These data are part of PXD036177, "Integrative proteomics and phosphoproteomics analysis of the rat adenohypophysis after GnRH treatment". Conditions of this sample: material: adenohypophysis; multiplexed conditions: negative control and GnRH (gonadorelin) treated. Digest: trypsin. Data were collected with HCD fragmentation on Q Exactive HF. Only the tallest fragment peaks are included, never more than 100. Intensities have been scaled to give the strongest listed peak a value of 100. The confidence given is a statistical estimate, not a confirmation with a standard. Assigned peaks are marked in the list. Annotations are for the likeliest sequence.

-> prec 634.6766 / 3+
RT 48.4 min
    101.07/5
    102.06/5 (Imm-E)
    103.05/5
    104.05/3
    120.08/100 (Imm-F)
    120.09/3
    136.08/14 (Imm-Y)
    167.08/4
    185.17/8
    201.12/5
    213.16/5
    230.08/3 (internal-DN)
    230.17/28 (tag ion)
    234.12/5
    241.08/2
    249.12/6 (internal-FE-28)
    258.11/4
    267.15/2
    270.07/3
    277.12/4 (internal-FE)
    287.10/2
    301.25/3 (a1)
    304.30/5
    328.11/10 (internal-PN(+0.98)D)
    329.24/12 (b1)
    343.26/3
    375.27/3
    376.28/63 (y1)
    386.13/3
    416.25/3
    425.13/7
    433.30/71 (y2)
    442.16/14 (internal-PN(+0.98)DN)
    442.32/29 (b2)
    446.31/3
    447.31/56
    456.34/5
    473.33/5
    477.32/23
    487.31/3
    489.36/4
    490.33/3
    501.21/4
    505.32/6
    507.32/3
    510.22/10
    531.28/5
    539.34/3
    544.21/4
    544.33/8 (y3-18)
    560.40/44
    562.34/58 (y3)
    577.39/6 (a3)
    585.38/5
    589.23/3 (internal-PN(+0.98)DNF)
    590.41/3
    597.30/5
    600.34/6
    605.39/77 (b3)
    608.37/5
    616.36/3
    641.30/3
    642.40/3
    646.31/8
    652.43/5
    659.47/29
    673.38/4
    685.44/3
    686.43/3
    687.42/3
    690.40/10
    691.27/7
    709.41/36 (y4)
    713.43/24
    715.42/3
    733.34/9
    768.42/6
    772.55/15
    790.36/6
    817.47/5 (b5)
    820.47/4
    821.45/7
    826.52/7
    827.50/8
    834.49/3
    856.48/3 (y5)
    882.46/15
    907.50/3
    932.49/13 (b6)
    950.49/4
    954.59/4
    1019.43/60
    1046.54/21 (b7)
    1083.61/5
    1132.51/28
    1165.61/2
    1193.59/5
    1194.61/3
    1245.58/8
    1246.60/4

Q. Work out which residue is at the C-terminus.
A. Lysine, i.e. K.

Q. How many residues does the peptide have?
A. Residues: 12.

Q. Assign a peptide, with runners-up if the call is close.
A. {"(+229.16)-VLYPN(+0.98)DNFFEGK(+229.16)": 0.98}

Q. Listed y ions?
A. y1, y2, y3, y4 and y5.